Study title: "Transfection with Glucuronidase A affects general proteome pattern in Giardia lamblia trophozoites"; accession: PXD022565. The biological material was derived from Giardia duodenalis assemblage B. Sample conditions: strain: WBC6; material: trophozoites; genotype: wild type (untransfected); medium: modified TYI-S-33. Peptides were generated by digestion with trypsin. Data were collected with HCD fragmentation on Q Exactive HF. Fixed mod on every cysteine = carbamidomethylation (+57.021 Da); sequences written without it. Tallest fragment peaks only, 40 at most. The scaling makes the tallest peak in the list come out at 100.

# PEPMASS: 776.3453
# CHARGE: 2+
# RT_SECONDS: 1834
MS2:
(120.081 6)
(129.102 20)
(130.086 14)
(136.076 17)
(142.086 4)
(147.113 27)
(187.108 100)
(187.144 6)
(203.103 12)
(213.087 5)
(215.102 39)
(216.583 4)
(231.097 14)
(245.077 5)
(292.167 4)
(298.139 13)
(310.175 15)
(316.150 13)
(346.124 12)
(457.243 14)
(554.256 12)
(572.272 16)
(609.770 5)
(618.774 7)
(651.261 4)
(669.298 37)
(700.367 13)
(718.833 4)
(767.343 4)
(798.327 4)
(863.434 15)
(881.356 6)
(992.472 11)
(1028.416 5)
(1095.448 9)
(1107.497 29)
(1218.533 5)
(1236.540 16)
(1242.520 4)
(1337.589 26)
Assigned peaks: 147.11 y1 +K, 310.18 y2 +Y, 457.24 y3 +F, 572.27 y4 +D, 700.37 y5 +K, 863.43 y6 +Y, 992.47 y7 +E, 1107.50 y8 +D, 554.26 y8++, 1236.54 y9 +E, 618.77 y9++, 1337.59 y10 +T, 669.30 y10++, 718.83 y11++ +V, 215.10 b2 +DV, 316.15 b3 +T, 1095.45 b9, 1242.52 b10 +F, 129.10 y1-H2O, 130.09 y1-NH3, 292.17 y2-H2O, 1218.53 y9-H2O, 609.77 y9-H2O++, 298.14 b3-H2O, 187.11 a2, 767.34 parent-H2O++, 203.10 int TE-CO, 213.09 int TE-H2O, 231.10 int TE, 245.08 int ED, 346.12 int TED, 120.08 F immonium, 136.08 Y immonium
Sequences that fit:
1) DVTEDEYKDFYK [very strong]
Molecular formula: C70H98N14O26; Theoretical neutral mass: 1550.6777 Da; Matched intensity: 94%; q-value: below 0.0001; Observed mass: 1550.676 Da; Residues the ladder does not order: none